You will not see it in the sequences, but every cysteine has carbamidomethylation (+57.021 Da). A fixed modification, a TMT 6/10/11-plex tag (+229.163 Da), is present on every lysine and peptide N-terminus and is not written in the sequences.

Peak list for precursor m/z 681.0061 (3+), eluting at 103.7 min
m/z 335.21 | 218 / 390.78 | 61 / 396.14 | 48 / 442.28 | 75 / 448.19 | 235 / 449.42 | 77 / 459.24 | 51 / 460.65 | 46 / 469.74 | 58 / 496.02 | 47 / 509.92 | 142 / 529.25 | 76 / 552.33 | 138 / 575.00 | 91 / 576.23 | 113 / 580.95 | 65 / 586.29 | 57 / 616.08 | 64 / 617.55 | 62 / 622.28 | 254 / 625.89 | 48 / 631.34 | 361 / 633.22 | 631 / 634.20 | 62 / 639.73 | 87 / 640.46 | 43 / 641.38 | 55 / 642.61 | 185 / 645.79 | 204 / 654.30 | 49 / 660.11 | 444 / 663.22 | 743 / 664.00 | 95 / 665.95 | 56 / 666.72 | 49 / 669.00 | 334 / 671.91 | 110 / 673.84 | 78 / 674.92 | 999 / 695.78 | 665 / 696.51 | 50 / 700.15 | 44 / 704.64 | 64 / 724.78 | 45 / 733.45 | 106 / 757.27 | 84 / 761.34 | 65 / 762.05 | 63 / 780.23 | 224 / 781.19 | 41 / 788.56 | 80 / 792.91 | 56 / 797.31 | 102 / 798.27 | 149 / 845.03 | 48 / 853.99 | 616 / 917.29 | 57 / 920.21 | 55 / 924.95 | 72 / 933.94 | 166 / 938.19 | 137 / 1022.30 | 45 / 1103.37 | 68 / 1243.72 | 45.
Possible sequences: {"SVLLDCGEGTFGQLCR": "99%"}
Chemical formula: C83[13C]4H142N23[15N]O28S2 | Theoretical neutral mass: 2039.9971 Da | Error: -0.3 ppm | Matched intensity: 59% | Cleavages seen: 10 of 15 | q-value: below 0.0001 | Protein match: Zinc phosphodiesterase ELAC protein 2 (Elac2, Q80Y81) | Order not shown by the fragments: S1-L3, D5-E8
Ions assigned: 335.21: y_2, 390.78: y_6(2+), 448.19: y_3, 469.74: y_8(2+), 529.25: b_3, 552.33: b_8(2+), 576.23: y_4, 580.95: b_9(2+), 622.28: b_10-18(2+), 631.34: b_10(2+), 633.22: y_5, 634.20: y_5 isotope, 642.61: y_11(2+) or b_4, 674.92: prec-18(3+), 695.78: b_11-18(2+), 700.15: y_12(2+), 733.45: b_12(2+), 757.27: b_5 or y_13(2+), 780.23: y_6, 781.19: y_6 isotope, 788.56: b_13-18(2+), 797.31: b_13(2+), 853.99: b_14(2+), 933.94: b_15(2+), 938.19: y_8, 1103.37: b_8

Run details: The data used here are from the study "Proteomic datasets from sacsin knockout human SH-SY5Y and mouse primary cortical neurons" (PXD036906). Origin (species): Mus musculus. Protease used: trypsin. The peptide ions were fragmented by CID. Fragment masses are of low resolution, good to about 0.5 m/z.